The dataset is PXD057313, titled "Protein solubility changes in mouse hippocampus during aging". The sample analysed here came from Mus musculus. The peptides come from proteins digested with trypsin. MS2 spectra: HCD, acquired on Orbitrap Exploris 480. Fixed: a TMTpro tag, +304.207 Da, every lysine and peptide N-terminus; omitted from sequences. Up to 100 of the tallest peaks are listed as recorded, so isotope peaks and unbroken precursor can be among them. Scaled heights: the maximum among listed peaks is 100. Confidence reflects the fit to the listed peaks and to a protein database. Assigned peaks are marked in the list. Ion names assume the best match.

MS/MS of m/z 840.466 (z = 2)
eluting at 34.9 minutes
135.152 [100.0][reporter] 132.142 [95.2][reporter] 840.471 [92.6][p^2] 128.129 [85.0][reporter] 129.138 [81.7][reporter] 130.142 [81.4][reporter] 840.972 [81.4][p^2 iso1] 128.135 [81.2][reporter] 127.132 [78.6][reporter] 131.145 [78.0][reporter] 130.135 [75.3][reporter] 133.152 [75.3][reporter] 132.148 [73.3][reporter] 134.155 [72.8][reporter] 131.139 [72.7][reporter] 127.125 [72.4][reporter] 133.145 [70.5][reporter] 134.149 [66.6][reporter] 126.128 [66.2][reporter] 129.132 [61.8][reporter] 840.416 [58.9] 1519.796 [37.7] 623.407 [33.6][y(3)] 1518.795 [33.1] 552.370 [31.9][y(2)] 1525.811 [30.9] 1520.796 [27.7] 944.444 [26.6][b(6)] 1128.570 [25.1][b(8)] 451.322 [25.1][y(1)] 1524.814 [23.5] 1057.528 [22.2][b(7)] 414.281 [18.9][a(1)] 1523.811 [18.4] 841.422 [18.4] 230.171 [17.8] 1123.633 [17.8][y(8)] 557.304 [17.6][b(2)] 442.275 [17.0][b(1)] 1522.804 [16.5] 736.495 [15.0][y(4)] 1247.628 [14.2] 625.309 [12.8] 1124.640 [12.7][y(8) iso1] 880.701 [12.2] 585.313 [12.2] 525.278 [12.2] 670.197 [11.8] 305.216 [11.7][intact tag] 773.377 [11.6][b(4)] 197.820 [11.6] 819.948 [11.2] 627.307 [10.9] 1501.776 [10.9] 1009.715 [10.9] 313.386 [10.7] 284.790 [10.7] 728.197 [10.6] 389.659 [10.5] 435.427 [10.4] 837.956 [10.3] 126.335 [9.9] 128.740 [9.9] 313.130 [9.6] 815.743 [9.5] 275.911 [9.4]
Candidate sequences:
- HDSEGNLATK, 0.99
Mods: only the fixed ones; Monoisotopic mass: 1678.9135 Da; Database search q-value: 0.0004; Taxon: Mus musculus; Stretches of unproven order: S3-E4, G5-N6